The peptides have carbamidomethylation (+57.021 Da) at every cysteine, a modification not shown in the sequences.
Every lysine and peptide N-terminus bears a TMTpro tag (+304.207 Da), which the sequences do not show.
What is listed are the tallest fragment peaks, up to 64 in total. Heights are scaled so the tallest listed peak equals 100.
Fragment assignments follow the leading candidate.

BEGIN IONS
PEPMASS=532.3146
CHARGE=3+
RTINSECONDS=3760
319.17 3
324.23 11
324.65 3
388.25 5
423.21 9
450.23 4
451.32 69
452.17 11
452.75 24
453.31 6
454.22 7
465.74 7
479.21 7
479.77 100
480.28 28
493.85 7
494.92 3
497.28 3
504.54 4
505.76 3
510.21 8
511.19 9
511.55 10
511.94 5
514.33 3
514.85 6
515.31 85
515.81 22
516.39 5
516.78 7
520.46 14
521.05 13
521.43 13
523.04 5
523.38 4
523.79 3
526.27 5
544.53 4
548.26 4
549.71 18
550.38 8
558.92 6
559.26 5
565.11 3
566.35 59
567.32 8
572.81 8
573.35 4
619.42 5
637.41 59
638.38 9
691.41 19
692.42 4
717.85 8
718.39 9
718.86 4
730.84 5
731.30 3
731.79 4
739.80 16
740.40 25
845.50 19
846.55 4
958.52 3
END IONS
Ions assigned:
m/z 451.32: y1 +K
m/z 566.35: y2 +D
m/z 637.41: y3 +A
m/z 452.75: y6^2+ +PGL
m/z 691.41: b4
m/z 845.50: b6 +PG
m/z 423.21: b6^2+
m/z 958.52: b7 +L
m/z 479.77: b7^2+
m/z 515.31: b8^2+ +A
m/z 572.81: b9^2+ +D
m/z 619.42: y3-H2O
m/z 452.17: y1 13C
m/z 567.32: y2 13C
m/z 638.38: y3 13C
m/z 692.42: b4 13C
m/z 846.55: b6 13C
Potential peptides:
1. TIGDPGLADK [near certain]
Mods: only the fixed ones; Elemental formula: C58[13C]14H121N13[15N]4O22; Calculated monoisotopic mass: 1593.9223 Da; Error: -0.2 ppm; Backbone bonds with an ion: 5 of 9; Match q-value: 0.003; Protein's organism: Streptomyces formicae; Order taken from the database: T1-D4, P5-G6

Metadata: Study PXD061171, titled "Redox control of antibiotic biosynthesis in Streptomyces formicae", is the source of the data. Taxon: Streptomyces formicae. Conditions of this sample: material: whole-cell biomass; medium: SFM agar; time: 5 days growth. The proteins had been digested by trypsin. Measured on Orbitrap Eclipse (CID). Fragment tolerance: 0.5 m/z.